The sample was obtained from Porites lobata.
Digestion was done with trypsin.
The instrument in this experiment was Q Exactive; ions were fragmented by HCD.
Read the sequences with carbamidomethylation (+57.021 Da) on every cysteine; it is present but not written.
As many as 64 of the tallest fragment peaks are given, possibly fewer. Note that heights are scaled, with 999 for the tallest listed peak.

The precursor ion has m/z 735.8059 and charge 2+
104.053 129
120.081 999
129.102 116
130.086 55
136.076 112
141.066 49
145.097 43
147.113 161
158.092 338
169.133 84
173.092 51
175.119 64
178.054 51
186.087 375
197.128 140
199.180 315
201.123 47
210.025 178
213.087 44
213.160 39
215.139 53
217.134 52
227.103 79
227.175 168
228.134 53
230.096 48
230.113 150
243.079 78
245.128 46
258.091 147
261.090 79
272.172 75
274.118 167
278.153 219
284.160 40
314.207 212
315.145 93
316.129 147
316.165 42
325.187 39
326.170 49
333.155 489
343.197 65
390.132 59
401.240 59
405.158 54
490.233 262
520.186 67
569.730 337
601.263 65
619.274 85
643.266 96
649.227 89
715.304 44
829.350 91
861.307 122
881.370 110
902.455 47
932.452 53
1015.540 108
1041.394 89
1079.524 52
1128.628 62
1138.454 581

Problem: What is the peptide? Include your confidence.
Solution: NAFPCFDEPDMK
Assignment confidence: 99%

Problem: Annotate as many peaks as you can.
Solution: 104.053 imm M | 120.081 imm F | 129.102 y1-H2O | 130.086 y1-NH3 | 147.113 y1 | 158.092 a2 | 186.087 b2 | 213.087 internal-PD | 217.134 internal-FP-CO | 227.103 internal-EP | 230.096 internal-PC-CO | 245.128 internal-FP | 258.091 internal-PC | 278.153 y2 | 315.145 b3-H2O | 316.129 b3-NH3 | 316.165 internal-AFP | 333.155 b3 | 405.158 internal-FPC | 490.233 y4 | 520.186 internal-PCFD | 569.730 y9 2+ | 601.263 y5-H2O | 619.274 y5 | 643.266 y10 2+ | 649.227 internal-PCFDE | 881.370 y7 | 1041.394 y8 | 1138.454 y9

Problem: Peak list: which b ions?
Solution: b2 and b3.